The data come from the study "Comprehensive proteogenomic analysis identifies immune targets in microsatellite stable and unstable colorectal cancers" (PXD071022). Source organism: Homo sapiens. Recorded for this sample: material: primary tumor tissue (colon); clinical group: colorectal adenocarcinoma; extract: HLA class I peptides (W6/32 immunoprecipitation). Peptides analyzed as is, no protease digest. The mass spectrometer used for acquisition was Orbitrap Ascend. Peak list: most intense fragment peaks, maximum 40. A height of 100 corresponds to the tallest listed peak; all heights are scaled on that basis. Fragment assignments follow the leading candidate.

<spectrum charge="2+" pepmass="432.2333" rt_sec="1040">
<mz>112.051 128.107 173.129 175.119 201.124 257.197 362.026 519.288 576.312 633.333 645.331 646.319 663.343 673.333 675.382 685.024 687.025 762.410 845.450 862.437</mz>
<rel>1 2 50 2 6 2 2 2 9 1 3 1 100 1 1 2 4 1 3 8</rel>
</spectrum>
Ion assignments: y1+ at 175.119, y5+ at 519.288, y6+ at 576.312, y7+ at 663.343, y8+ at 762.410, b2+ at 201.124, y7-H2O+ at 645.331, y7-NH3+ at 646.319, a2+ at 173.129
Top candidate: TVSGGISSR
Probability: 90%
Could also be: ISSGSGSLR, probability 5%
Modified residues: none
Elemental formula: C34H62N12O14
Calculated mass: 862.4508 Da
Matched intensity: 86%
Bond coverage: 5 of 8
Protein: Receptor-type tyrosine-protein phosphatase beta (PTPRB, P23467)
Organism: Homo sapiens
Precursor neutral mass: 862.452 Da